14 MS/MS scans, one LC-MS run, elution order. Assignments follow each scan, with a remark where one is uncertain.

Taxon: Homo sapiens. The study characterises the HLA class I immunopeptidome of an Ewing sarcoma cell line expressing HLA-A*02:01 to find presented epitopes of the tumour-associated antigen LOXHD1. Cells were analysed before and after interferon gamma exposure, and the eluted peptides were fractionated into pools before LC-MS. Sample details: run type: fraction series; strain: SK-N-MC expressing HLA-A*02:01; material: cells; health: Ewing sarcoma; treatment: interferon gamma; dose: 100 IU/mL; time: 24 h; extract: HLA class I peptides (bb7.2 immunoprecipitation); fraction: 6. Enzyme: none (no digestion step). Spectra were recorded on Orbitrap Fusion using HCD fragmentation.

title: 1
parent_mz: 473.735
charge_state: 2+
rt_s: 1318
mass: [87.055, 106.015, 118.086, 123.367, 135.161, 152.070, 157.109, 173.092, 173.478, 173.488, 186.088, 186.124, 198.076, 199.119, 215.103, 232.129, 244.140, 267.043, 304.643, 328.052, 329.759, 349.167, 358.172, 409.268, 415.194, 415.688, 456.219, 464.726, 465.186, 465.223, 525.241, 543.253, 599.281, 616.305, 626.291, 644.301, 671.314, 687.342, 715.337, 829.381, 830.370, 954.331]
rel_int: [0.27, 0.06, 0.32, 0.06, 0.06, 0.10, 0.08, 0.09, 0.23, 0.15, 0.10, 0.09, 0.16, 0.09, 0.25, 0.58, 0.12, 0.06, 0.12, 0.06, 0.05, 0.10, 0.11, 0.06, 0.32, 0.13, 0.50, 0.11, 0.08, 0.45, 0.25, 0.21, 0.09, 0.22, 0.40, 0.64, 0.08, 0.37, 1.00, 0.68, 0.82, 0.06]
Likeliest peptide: RSPDSTANV
Confidence: fairly confident, 95%
Peak assignments: imm(N) at 87.055; y1 at 118.086; internal TA at 173.092; internal AN at 186.088; y2-NH3 at 215.103; y2 at 232.129; b2 at 244.140; b7-H2O++ at 349.167; b7++ at 358.172; b8++ at 415.194; b4 at 456.219; p-H2O++ at 464.726; p-NH3++ at 465.223; b5-H2O at 525.241; b5 at 543.253; a6 at 616.305; b6-H2O at 626.291; b6 at 644.301; a7 at 687.342; b7 at 715.337; b8 at 829.381

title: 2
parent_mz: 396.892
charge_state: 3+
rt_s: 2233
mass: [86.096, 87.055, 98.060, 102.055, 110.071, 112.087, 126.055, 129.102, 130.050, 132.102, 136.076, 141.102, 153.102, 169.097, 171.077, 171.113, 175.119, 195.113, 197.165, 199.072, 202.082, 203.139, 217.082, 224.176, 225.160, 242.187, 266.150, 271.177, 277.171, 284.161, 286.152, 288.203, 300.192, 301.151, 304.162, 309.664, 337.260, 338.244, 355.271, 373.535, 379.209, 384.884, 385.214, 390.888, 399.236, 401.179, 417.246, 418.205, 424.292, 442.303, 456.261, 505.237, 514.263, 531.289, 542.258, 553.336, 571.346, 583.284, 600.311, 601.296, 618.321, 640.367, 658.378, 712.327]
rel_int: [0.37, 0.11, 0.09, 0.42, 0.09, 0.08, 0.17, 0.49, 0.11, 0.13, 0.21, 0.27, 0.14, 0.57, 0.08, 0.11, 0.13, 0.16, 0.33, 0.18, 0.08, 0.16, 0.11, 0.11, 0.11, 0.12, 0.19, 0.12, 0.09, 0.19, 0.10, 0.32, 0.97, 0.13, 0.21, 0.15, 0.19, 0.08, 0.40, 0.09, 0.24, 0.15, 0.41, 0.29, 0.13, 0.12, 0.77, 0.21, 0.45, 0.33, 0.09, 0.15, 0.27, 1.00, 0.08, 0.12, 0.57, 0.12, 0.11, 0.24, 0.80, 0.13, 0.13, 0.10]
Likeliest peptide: KLLSESNERL
Confidence: confident, 99%
Peak assignments: imm(L/I) at 86.096; imm(N) at 87.055; imm(E) at 102.055; imm(R-NH3) at 112.087; y1 at 132.102; internal SE-H2O at 199.072; internal SN at 202.082; internal SE at 217.082; b2-H2O at 224.176; b2-NH3 at 225.160; b2 at 242.187; y4++ at 266.150; y2-NH3 at 271.177; b5-H2O++ at 277.171; internal ER at 286.152; y2 at 288.203; y5-NH3++ at 301.151; y5++ at 309.664; b3-H2O at 337.260; b3-NH3 at 338.244; b3 at 355.271; p-H2O+++ at 390.888; y3-H2O at 399.236; y3 at 417.246; b4-H2O at 424.292; b4 at 442.303; y4-NH3 at 514.263; y4 at 531.289; b5-H2O at 553.336; b5 at 571.346; y5-H2O at 600.311; y5-NH3 at 601.296; y5 at 618.321; b6-H2O at 640.367; b6 at 658.378

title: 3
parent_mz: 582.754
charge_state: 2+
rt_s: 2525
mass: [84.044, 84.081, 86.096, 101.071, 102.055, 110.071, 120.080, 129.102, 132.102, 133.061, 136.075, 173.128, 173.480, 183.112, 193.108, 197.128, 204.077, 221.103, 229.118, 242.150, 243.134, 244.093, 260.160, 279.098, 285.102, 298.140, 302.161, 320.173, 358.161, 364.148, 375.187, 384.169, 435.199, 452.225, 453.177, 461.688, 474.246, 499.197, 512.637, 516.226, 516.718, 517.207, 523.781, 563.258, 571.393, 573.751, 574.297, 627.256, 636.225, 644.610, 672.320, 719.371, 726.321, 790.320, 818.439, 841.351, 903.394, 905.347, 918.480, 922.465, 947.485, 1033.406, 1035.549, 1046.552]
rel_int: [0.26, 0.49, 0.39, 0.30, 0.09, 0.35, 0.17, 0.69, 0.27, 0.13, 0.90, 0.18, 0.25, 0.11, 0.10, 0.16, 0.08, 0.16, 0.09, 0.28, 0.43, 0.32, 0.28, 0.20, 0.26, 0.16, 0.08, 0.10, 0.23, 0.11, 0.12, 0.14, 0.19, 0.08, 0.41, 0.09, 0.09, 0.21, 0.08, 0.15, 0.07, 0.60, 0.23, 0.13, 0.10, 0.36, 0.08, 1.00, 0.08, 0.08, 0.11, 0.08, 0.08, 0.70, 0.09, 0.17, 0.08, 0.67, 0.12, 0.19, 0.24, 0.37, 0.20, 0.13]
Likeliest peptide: HM(ox)VDQYDQL
Confidence: confident, 99%
Peak assignments: imm(Q-NH3) at 84.044; imm(L/I) at 86.096; imm(Q) at 101.071; imm(H) at 110.071; y1 at 132.102; imm(Y) at 136.075; b2-CH4SO at 221.103; y2-H2O at 242.150; y2-NH3 at 243.134; internal DQ at 244.093; y2 at 260.160; internal YD at 279.098; b2 at 285.102; b3-CH4SO at 320.173; y3-NH3 at 358.161; y3 at 375.187; b3 at 384.169; b4-CH4SO at 435.199; b7++ at 453.177; b4 at 499.197; b8++ at 517.207; b5-CH4SO at 563.258; p-H2O++ at 573.751; b5 at 627.256; b6-CH4SO at 726.321; b6 at 790.320; b7-CH4SO at 841.351; b7 at 905.347; b8 at 1033.406

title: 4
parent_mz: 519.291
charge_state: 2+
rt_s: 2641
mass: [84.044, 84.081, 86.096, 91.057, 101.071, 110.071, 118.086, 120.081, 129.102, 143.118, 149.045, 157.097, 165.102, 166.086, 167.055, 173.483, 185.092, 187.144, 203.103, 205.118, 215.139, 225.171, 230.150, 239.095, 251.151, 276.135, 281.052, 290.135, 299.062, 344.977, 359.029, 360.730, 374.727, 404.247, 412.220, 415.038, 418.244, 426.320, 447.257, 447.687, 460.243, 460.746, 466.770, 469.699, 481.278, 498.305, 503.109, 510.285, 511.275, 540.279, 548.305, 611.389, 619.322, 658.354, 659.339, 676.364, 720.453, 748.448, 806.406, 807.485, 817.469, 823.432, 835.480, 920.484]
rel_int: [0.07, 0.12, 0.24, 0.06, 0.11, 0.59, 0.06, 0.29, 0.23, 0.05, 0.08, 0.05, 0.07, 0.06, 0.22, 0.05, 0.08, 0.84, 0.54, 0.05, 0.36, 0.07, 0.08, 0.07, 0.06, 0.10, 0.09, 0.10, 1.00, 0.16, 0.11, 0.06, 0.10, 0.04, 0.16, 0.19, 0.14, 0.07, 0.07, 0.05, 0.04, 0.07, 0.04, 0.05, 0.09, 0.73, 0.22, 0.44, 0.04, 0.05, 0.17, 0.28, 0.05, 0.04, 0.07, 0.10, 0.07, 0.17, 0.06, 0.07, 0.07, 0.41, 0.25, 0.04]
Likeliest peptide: RLIDLHSPS
Confidence: fairly confident, 90%
Peak assignments: imm(L/I) at 86.096; imm(H) at 110.071; y2-H2O at 185.092; y2 at 203.103; y3 at 290.135; b6++ at 374.727; b7++ at 418.244; b8++ at 466.770; b4-NH3 at 481.278; b4 at 498.305; p-H2O++ at 510.285; y5 at 540.279; b5 at 611.389; a6 at 720.453; b6 at 748.448; a7 at 807.485; b7-H2O at 817.469; b7 at 835.480
Another precursor seems to contribute: TLFQTKNSV, 2+, precursor 519.29. Ions: y1 at 118.086; y2 at 205.118; b2 at 215.139; y4 at 447.257; y5 at 548.305; y6 at 676.364; y7 at 823.432; b8 at 920.484

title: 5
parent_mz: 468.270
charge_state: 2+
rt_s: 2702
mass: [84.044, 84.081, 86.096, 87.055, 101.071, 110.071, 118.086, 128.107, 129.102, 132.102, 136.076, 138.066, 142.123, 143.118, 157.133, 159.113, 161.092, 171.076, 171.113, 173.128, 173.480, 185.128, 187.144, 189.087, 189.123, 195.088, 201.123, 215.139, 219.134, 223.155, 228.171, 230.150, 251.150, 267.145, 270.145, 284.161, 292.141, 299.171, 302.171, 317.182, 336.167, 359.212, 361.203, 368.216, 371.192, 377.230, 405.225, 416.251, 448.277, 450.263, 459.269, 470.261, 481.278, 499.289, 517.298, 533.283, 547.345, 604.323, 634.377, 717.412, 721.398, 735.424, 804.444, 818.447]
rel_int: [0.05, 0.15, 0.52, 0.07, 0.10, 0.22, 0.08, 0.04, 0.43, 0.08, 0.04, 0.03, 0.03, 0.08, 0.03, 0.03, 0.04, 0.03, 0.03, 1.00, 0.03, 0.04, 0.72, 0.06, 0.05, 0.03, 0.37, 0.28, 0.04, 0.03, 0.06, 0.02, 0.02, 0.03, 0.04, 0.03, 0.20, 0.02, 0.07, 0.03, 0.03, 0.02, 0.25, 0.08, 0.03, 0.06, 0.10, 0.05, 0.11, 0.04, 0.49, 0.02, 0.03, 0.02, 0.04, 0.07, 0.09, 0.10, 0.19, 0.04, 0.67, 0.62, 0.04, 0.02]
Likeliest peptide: TLPGHIQAV
Confidence: confident, 98%
Peak assignments: imm(Q-NH3) at 84.044; imm(L/I) at 86.096; imm(Q) at 101.071; imm(H) at 110.071; y1 at 118.086; y2-H2O at 171.113; a2 at 187.144; y2 at 189.123; b2 at 215.139; internal PGH at 292.141; y3-H2O at 299.171; y3 at 317.182; y7++ at 361.203; internal LPGH at 405.225; p-H2O++ at 459.269; internal PGHIQ at 533.283; internal PGHIQA at 604.323; y7 at 721.398; b8 at 818.447
Another precursor seems to contribute: SLTSVKTSL, 2+, precursor 468.27. Ions: y1 at 132.102; b2 at 201.123; y2 at 219.134; b3 at 302.171; y4 at 448.277; y5 at 547.345; y6 at 634.377; b7 at 717.412; y7 at 735.424; b8 at 804.444

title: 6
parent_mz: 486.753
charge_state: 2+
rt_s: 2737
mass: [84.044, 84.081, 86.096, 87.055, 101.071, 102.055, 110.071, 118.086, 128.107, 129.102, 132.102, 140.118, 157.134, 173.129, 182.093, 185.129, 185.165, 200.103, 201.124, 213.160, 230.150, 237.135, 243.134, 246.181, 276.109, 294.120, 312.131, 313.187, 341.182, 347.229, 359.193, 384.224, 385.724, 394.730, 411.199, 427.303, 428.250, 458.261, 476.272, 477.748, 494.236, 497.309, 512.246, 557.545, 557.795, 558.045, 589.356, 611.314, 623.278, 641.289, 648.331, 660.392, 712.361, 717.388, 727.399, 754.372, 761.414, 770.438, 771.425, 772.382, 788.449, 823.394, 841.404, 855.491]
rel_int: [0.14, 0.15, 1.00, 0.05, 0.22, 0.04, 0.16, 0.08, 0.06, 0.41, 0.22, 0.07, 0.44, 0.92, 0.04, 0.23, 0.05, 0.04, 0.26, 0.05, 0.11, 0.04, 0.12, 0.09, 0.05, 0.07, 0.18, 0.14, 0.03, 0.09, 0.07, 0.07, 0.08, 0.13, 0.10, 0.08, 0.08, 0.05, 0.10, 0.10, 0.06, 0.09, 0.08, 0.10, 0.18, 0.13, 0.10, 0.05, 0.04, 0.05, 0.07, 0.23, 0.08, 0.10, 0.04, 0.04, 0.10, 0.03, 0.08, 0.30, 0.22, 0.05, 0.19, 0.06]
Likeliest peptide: SLSSHVTEL
Confidence: confident, 99%
Peak assignments: imm(E-H2O) at 84.044; imm(L/I) at 86.096; imm(E) at 102.055; imm(H) at 110.071; y1 at 132.102; a2 at 173.129; b2 at 201.124; internal HV at 237.135; y2-H2O at 243.134; internal SSH-H2O at 294.120; internal SSH at 312.131; internal SSHV at 411.199; p-H2O++ at 477.748; b5-H2O at 494.236; b5 at 512.246; b6 at 611.314; b7 at 712.361; y7-H2O at 754.372; y7 at 772.382; b8-H2O at 823.394; b8 at 841.404
Another precursor seems to contribute: ALQAIETKV, 2+, precursor 486.79. Ions: y1 at 118.086; b2 at 185.129; y2 at 246.181; b3 at 313.187; y3 at 347.229; b4 at 384.224; y4 at 476.272; b5 at 497.309; y5 at 589.356; y6 at 660.392; b7 at 727.399; y7 at 788.449; b8 at 855.491

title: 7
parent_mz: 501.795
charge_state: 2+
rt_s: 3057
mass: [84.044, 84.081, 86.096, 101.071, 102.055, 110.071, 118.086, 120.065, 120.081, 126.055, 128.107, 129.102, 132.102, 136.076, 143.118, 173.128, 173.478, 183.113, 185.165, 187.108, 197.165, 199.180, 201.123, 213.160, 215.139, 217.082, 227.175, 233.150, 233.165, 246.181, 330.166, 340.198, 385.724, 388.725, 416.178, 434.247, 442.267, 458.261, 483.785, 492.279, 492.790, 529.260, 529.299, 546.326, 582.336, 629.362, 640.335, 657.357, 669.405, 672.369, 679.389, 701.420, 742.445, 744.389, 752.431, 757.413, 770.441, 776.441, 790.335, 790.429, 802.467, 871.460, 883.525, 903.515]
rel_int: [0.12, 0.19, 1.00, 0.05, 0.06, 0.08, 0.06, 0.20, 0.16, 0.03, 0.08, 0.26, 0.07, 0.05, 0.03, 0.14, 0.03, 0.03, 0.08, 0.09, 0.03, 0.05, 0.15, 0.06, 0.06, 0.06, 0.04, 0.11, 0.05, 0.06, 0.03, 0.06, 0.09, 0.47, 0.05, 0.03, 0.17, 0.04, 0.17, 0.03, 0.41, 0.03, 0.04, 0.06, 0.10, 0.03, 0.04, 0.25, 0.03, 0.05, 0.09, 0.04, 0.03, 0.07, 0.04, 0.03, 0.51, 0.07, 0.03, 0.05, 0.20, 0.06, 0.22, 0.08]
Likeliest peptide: KLTDAQILT
Confidence: fairly confident, 90%
Peak assignments: imm(Q-NH3) at 84.044; imm(K-NH3) at 84.081; imm(L/I) at 86.096; imm(Q) at 101.071; y1-H2O at 102.055; y1 at 120.065; internal IL-CO at 199.180; y2-H2O at 215.139; internal TD at 217.082; internal IL at 227.175; y2 at 233.150; internal LTD at 330.166; b7++ at 385.724; internal TDAQ at 416.178; b8++ at 442.267; b4 at 458.261; p-H2O++ at 492.790; b5 at 529.299; a6 at 629.362; b6-NH3 at 640.335; b6 at 657.357; a7 at 742.445; b7-H2O at 752.431; b7 at 770.441; b8 at 883.525
Another precursor seems to contribute: VTTDIQVKV, 2+, precursor 501.80. Ions: y1 at 118.086; b2 at 201.123; y2 at 246.181; y6 at 701.420; b7 at 757.413; y7 at 802.467; y8 at 903.515

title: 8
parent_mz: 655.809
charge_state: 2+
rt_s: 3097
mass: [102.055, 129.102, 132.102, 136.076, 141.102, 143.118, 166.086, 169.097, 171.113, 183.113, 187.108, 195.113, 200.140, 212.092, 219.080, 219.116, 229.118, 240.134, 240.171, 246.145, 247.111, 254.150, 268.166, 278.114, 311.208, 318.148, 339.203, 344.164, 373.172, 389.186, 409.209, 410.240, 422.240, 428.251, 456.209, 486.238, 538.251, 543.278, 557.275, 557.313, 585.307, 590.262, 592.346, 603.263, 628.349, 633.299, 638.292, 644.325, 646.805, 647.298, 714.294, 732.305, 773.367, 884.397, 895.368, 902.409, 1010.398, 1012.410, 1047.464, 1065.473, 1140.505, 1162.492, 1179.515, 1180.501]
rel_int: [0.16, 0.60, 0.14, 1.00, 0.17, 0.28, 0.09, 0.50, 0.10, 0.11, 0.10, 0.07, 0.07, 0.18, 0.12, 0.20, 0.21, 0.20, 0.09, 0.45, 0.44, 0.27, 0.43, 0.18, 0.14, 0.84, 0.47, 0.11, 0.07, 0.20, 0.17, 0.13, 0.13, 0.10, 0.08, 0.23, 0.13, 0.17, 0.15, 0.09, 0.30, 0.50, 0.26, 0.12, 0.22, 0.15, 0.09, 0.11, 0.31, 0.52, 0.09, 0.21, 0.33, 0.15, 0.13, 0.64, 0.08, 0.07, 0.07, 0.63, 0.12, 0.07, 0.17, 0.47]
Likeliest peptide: GIKEDTEEYNL
Confidence: confident, 99%
Peak assignments: imm(E) at 102.055; y1 at 132.102; imm(Y) at 136.076; a2 at 143.118; b2 at 171.113; y2-NH3 at 229.118; y2 at 246.145; internal YN at 278.114; internal KED at 373.172; y3 at 409.209; b4-H2O at 410.240; b4 at 428.251; y4 at 538.251; b5 at 543.278; b10++ at 590.262; b6 at 644.325; p-H2O++ at 646.805; p-NH3++ at 647.298; b7 at 773.367; b8-H2O at 884.397; b8 at 902.409; y8 at 1012.410; b9-H2O at 1047.464; b9 at 1065.473; y9 at 1140.505; b10-NH3 at 1162.492; b10 at 1179.515

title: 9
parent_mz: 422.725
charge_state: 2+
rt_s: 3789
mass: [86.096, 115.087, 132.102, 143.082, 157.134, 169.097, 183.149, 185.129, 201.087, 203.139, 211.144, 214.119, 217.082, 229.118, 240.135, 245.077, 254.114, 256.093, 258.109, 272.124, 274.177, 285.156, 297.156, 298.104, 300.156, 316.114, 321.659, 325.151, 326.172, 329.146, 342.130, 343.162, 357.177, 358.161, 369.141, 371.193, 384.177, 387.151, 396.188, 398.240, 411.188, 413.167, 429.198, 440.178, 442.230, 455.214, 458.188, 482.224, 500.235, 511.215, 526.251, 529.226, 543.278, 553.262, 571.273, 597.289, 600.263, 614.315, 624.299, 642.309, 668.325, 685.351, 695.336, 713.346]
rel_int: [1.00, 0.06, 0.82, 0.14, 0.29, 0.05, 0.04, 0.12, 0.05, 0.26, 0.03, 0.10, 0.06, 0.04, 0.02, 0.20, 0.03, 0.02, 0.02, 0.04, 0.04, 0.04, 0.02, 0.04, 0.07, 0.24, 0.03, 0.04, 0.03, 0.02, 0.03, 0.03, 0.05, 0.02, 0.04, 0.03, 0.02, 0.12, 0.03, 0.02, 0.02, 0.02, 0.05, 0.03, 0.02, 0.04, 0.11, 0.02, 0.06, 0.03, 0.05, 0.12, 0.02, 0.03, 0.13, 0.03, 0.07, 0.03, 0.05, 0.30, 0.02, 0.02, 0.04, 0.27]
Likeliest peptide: ALDEAAAAL
Confidence: confident, 98%
Peak assignments: imm(L/I) at 86.096; internal AA-CO at 115.087; y1 at 132.102; internal AA at 143.082; a2 at 157.134; b2 at 185.129; internal EA at 201.087; y2 at 203.139; internal AAA at 214.119; internal DE-CO at 217.082; internal LD at 229.118; internal DE at 245.077; internal EAA-H2O at 254.114; internal EAA at 272.124; y3 at 274.177; internal AAAA at 285.156; internal DEA-H2O at 298.104; b3 at 300.156; internal DEA at 316.114; internal EAAA at 343.162; internal LDE at 358.161; internal DEAA at 387.151; b4-H2O at 411.188; b4 at 429.198; b5-H2O at 482.224; b5 at 500.235; a6 at 543.278; b6-H2O at 553.262; b6 at 571.273; a7 at 614.315; b7-H2O at 624.299; b7 at 642.309; a8 at 685.351; b8-H2O at 695.336; b8 at 713.346

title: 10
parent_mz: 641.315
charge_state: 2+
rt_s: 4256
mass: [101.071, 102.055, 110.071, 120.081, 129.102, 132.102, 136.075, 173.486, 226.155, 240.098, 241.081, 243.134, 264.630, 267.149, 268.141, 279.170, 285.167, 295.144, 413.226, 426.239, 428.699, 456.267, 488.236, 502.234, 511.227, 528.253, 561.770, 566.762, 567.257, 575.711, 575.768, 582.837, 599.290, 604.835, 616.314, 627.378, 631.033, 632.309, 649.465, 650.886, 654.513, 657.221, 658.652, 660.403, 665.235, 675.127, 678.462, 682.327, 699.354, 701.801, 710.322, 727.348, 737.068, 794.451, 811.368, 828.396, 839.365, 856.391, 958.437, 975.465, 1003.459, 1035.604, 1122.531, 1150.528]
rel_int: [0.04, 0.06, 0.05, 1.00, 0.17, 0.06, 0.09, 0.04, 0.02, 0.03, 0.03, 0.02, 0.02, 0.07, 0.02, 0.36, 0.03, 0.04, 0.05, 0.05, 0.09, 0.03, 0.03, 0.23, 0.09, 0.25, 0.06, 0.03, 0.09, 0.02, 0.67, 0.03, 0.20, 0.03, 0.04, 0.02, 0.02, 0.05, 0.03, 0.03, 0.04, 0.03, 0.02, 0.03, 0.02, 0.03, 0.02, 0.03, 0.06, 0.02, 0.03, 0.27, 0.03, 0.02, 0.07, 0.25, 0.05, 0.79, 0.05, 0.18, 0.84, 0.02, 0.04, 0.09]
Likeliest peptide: RQQDAQEFFL
Confidence: confident, 99%
Peak assignments: imm(Q) at 101.071; imm(E) at 102.055; imm(F) at 120.081; y1 at 132.102; internal FF-CO at 267.149; b2-NH3 at 268.141; y2 at 279.170; b2 at 285.167; internal FF at 295.144; b3 at 413.226; y3 at 426.239; b7++ at 428.699; b8++ at 502.234; b4-NH3 at 511.227; b4 at 528.253; b9-H2O++ at 566.762; b9-NH3++ at 567.257; b9++ at 575.768; b5 at 599.290; p-H2O++ at 632.309; a6 at 699.354; b6-NH3 at 710.322; b6 at 727.348; a7 at 828.396; b7-NH3 at 839.365; b7 at 856.391; a8 at 975.465; b8 at 1003.459; a9 at 1122.531; b9 at 1150.528

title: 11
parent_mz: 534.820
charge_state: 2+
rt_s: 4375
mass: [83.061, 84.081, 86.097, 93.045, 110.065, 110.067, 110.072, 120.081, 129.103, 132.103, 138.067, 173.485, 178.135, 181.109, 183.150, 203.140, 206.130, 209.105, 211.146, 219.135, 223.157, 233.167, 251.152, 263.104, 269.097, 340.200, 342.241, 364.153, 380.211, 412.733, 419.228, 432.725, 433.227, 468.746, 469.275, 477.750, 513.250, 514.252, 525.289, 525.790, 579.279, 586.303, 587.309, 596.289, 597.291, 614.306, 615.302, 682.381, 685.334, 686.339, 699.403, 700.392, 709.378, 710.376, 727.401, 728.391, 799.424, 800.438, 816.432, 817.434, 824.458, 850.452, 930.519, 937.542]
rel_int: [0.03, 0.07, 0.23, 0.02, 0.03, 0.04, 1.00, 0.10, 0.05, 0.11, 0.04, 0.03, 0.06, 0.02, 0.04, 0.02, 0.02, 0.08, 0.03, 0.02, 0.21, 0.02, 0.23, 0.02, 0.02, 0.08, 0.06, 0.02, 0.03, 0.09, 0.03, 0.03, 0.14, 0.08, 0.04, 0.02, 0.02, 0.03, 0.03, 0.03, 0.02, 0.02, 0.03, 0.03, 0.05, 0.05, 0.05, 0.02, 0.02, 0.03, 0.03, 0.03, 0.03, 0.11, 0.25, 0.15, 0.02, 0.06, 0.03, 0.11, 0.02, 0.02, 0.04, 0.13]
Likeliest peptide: KLEENLPIL
Confidence: leaning, 70%
Peak assignments: imm(K-NH3) at 84.081; imm(L/I) at 86.097; y1 at 132.103; y3 at 342.241; b7++ at 412.733; b8++ at 469.275; b5-NH3 at 597.291; b6-NH3 at 710.376; b6 at 727.401; b7 at 824.458; b8 at 937.542

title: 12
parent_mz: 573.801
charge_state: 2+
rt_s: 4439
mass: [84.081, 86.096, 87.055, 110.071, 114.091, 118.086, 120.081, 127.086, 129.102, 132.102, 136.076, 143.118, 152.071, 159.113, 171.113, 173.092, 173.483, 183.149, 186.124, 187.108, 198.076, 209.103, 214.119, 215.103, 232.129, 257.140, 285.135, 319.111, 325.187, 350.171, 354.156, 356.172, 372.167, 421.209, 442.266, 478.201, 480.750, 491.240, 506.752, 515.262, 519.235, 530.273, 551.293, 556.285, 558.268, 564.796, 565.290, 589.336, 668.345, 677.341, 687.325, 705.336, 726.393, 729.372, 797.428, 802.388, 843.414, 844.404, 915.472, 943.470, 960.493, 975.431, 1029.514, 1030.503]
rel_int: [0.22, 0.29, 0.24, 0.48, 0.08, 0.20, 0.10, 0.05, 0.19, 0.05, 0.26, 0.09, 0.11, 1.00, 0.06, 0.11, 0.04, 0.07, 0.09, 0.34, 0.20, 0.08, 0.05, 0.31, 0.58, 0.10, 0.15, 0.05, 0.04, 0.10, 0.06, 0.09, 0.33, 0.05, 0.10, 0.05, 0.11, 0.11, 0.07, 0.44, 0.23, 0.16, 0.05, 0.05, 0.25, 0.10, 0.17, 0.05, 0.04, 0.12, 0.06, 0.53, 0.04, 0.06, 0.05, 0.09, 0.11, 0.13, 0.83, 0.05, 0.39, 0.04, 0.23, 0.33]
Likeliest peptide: SVYAHFPINV
Confidence: confident, 99%
Peak assignments: imm(L/I) at 86.096; imm(N) at 87.055; imm(H) at 110.071; y1 at 118.086; imm(F) at 120.081; imm(Y) at 136.076; a2 at 159.113; b2 at 187.108; internal AH at 209.103; y2-H2O at 214.119; y2-NH3 at 215.103; y2 at 232.129; internal HF-CO at 257.140; internal HF at 285.135; internal PIN at 325.187; b3 at 350.171; internal AHF at 356.172; internal YAH at 372.167; b4 at 421.209; y4 at 442.266; y8++ at 480.750; b9-NH3++ at 506.752; b9++ at 515.262; internal YAHF at 519.235; a5 at 530.273; b5 at 558.268; p-H2O++ at 564.796; p-NH3++ at 565.290; y5 at 589.336; a6 at 677.341; b6-H2O at 687.325; b6 at 705.336; y6 at 726.393; y7 at 797.428; b7 at 802.388; b8 at 915.472; y8-NH3 at 943.470; y8 at 960.493; b9 at 1029.514

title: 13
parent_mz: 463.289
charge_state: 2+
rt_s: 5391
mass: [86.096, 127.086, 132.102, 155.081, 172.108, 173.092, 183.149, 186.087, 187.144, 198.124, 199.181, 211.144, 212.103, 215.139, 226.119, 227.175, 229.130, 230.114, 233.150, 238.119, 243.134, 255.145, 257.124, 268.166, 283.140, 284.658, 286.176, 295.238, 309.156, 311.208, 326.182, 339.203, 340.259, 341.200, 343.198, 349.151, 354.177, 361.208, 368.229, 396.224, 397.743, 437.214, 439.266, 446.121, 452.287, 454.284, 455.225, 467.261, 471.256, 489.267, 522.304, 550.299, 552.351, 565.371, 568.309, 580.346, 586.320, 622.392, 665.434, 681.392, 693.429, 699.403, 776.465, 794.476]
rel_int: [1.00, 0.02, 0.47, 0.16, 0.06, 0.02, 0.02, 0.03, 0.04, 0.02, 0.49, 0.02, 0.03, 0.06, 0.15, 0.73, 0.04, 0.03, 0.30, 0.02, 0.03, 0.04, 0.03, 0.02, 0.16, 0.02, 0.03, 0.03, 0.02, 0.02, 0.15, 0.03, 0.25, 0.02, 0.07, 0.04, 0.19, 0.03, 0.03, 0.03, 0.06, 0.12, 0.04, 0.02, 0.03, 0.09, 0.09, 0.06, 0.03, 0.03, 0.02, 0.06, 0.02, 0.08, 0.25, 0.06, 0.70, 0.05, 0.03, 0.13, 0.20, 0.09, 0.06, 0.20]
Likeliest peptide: LLLPGAGATL
Confidence: confident, 99%
Peak assignments: imm(L/I) at 86.096; internal PG-CO at 127.086; y1 at 132.102; internal PG at 155.081; internal AT at 173.092; internal LP-CO at 183.149; internal GAG at 186.087; a2 at 199.181; internal LP at 211.144; internal GAT-H2O at 212.103; y2-H2O at 215.139; internal PGA at 226.119; b2 at 227.175; internal GAT at 230.114; y2 at 233.150; internal GAGA at 257.124; internal LPG at 268.166; internal PGAG at 283.140; y3-H2O at 286.176; internal LPGA at 339.203; b3 at 340.259; y4-H2O at 343.198; internal PGAGA at 354.177; y4 at 361.208; p-H2O++ at 454.284; internal PGAGAT at 455.225; y6-H2O at 471.256; y6 at 489.267; b6 at 565.371; y7-H2O at 568.309; y7 at 586.320; b7 at 622.392; a8 at 665.434; y8-H2O at 681.392; b8 at 693.429; y8 at 699.403; b9-H2O at 776.465; b9 at 794.476

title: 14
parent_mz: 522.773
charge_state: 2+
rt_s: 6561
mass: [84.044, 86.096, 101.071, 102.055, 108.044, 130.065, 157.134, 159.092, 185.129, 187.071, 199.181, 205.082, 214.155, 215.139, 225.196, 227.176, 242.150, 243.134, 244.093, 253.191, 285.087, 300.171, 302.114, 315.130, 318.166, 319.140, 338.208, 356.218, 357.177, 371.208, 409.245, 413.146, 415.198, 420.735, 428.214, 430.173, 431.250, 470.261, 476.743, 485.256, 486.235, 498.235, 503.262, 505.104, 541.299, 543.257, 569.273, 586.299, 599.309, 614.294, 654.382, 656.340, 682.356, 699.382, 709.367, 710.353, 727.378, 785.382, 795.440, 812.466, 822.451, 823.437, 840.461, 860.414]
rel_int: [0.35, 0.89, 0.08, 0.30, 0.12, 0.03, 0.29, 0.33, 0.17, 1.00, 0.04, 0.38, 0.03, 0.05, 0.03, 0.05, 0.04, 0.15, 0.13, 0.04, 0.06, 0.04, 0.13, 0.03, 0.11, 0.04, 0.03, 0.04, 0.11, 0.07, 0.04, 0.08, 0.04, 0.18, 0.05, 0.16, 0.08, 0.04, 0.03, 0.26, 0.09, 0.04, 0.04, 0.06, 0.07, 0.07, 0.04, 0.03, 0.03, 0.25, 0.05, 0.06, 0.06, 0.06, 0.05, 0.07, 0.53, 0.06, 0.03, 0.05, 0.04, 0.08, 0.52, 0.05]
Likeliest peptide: ALWDQLLEG
Confidence: confident, 99%
Peak assignments: imm(E-H2O) at 84.044; imm(L/I) at 86.096; imm(Q) at 101.071; imm(E) at 102.055; a2 at 157.134; imm(W) at 159.092; b2 at 185.129; y2-H2O at 187.071; internal LL-CO at 199.181; y2 at 205.082; internal QL-CO at 214.155; internal LE-CO at 215.139; internal LL at 227.176; internal QL at 242.150; internal LE at 243.134; internal DQ at 244.093; internal LW at 300.171; internal WD at 302.114; y3 at 318.166; internal LLE-H2O at 338.208; internal LLE at 356.218; internal DQL at 357.177; b3 at 371.208; internal LWD at 415.198; internal WDQ at 430.173; y4 at 431.250; internal DQLL at 470.261; b4 at 486.235; y5-H2O at 541.299; internal LWDQ at 543.257; a5 at 586.299; b5 at 614.294; a6 at 699.382; b6-H2O at 709.367; b6-NH3 at 710.353; b6 at 727.378; a7 at 812.466; b7-H2O at 822.451; b7-NH3 at 823.437; b7 at 840.461; y7 at 860.414